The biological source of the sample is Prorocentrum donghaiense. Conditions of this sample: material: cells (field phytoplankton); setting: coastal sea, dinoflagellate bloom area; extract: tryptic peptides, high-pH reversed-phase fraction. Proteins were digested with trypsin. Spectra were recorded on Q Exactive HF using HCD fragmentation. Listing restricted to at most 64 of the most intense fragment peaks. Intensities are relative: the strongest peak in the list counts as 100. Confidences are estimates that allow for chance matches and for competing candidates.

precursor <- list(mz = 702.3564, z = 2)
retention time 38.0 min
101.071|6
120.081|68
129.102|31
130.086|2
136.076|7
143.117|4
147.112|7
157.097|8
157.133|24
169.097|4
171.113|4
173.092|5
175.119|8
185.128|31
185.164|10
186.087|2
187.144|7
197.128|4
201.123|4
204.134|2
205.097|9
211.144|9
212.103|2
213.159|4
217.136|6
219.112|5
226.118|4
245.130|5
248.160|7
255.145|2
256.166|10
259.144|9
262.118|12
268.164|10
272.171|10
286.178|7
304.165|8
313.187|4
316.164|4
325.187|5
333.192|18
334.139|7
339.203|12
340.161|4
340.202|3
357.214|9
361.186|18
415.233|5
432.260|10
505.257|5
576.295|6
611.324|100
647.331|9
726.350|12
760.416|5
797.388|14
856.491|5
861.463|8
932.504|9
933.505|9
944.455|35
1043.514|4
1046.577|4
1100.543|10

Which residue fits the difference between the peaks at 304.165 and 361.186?
The spacing comes out at 57.021. That corresponds to glycine (G), residue mass 57.021.

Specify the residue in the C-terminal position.
That is arginine (R).

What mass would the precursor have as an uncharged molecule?
Result 1402.698 Da; calc: (m/z − 1.00728) × 2.

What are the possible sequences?
- VGFGVFADPNQPR (confidence 0.99)

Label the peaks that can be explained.
175.119 is y1 | 272.171 is y2 | 611.324 is y5 | 726.350 is y6 | 797.388 is y7 | 944.455 is y8 | 1043.514 is y9 | 1100.543 is y10 | 157.097 is b2 | 304.165 is b3 | 361.186 is b4 | 255.145 is y2-NH3 | 129.102 is a2 | 333.192 is a4 | 205.097 is int GF | 212.103 is int PN | 219.112 is int FA | 226.118 is int QP | 262.118 is int GFG | 334.139 is int FAD | 340.161 is int PNQ | 101.071 is immonium Q | 120.081 is immonium F

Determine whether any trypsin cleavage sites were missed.
There are none.